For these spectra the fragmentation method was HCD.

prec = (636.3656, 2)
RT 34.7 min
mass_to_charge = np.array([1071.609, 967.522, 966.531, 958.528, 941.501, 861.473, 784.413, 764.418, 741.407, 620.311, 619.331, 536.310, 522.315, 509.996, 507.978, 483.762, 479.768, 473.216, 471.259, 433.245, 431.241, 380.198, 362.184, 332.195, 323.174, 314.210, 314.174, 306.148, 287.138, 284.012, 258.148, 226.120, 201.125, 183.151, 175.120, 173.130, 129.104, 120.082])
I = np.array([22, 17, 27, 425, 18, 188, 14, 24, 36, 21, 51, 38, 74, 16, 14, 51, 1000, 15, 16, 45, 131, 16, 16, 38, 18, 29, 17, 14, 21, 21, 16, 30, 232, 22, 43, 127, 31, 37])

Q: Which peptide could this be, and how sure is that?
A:
  SLLPPQNPHLR (99%)

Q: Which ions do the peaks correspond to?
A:
175.120  y1
522.315  y4
764.418  y6
861.473  y7
431.241  y7(2+)
958.528  y8
479.768  y8(2+)
1071.609  y9
536.310  y9(2+)
201.125  b2
314.210  b3
619.331  y5-NH3
941.501  y8-NH3
471.259  y8-NH3(2+)
966.531  b9-H2O
483.762  b9-H2O(2+)
173.130  a2
226.120  int(PQ)
323.174  int(PPQ)

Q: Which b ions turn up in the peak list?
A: b2 and b3.

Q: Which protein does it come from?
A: Protocadherin beta-5 (PCDHB5, Q9Y5E4), residues 488 to 498.

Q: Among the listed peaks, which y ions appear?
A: y1, y4, y6, y7, y8 and y9.

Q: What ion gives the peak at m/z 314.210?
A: Ion: b3. m/z: 314.210. Corresponds to the first 3 residues (SLL), charge 1+.